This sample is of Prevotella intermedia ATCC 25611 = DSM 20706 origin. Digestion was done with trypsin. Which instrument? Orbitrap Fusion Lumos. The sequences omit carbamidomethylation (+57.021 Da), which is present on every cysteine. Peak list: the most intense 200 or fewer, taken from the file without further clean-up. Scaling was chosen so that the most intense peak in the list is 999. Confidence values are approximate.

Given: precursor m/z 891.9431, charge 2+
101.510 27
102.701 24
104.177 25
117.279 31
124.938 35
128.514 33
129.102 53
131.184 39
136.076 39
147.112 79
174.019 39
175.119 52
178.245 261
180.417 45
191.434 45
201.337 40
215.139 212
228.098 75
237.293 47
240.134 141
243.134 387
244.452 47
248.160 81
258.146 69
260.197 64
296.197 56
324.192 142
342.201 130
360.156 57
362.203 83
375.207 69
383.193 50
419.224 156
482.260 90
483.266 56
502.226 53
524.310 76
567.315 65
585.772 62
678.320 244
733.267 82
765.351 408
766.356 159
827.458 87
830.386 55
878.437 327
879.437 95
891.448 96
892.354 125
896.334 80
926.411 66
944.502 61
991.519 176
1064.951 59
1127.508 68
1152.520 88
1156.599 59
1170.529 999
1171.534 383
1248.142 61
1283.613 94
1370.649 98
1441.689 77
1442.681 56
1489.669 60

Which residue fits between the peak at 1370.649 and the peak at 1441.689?
With a residue mass of 71.037, alanine (A) matches the gap of 71.040.

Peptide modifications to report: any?
No, none.

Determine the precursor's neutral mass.
1781.872 Da = 2 × (m/z − 1.00728).

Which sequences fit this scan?
1. ELVASIPFDEDEYKK: 99%

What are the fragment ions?
y9 = 1170.529, b2 = 243.134, y9 isotope = 1171.534, a2 = 215.139, b3-H2O = 324.192, internal VAS-H2O = 240.134, b3 = 342.201, y11 = 1370.649, y10 = 1283.613, b5-H2O = 482.260, y9-H2O = 1152.520, internal PFDEDE = 733.267, y1 = 147.112, y12 = 1441.689, internal VAS = 258.146, y7 = 926.411, y4 = 567.315, y9^2+ = 585.772, internal PFD = 360.156, b5-H2O isotope = 483.266, y12 isotope = 1442.681, y1-H2O = 129.102, imm. Y = 136.076